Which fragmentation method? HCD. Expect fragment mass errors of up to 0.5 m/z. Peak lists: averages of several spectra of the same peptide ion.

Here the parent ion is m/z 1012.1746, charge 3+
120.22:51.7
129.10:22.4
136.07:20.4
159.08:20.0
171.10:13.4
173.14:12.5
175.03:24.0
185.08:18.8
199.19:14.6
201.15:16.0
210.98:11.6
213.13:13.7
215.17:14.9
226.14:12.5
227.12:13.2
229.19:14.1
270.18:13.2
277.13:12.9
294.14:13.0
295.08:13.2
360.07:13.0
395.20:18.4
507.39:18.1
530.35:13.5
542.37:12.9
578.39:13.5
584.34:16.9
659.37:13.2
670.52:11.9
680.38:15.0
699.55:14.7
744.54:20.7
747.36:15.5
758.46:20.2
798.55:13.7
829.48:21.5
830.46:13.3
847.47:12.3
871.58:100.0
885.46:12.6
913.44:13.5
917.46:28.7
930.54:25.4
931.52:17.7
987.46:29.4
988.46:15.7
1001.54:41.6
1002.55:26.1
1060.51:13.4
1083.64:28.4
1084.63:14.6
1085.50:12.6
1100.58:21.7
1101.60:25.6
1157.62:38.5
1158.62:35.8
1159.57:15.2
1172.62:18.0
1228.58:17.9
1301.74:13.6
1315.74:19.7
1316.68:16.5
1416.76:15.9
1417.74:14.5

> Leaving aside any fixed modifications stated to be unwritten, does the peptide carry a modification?
No reportable modification.

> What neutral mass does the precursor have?
Applying (m/z − 1.00728) × 3 yields 3033.502 Da.

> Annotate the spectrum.
175.03	y1 +R
201.15	y3^2 +LL
530.35	y4 +E
659.37	y5 +E
758.46	y6 +V
829.48	y7 +A
930.54	y8 +T
1001.54	y9 +A
1100.58	y10 +V
1157.62	y11 +G
1228.58	y12 +A
1315.74	y13 +S
1416.76	y14 +T
395.20	b4
680.38	b6 +VW
542.37	b11^2
744.54	b15^2
270.18	y2-H2O
913.44	a9 or y8-NH3
1083.64	y10-NH3 or b11
120.22	F immonium
159.08	W immonium
830.46	y7 M+1
931.52	y8 M+1
1002.55	y9 M+1
1316.68	y13 M+1
1417.74	y14 M+1

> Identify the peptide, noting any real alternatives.
SVAHVWGFGAAFEGAMTSAGVATAVEELLR
Confidence: confident, 99%
Could also be: nothing close